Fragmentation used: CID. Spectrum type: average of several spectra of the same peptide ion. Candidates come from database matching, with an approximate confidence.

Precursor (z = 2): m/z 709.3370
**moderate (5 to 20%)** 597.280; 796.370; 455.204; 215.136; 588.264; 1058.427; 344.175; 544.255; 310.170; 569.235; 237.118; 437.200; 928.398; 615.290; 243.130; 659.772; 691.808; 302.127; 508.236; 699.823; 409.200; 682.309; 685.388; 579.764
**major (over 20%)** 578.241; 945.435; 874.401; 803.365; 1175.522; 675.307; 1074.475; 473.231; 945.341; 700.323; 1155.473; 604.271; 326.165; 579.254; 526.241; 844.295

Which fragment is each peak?
  215.136 a2
  243.130 b2
  302.127 TEA internal
  310.170 y2
  326.165 b3-H2O
  344.175 b3
  455.204 b4-H2O
  526.241 b5-H2O
  544.255 b5
  579.254 y10-H2O^2+
  579.764 y10-H2O^2+ M+1
  588.264 y10^2+
  597.280 b6-H2O
  604.271 y4
  615.290 b6
  675.307 y5
  700.323 p-H2O^2+
  796.370 b8-H2O
  803.365 y6
  874.401 y7
  928.398 b9-NH3
  1074.475 y9
  1175.522 y10

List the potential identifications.
ELTEAAQAMYYK (0.99)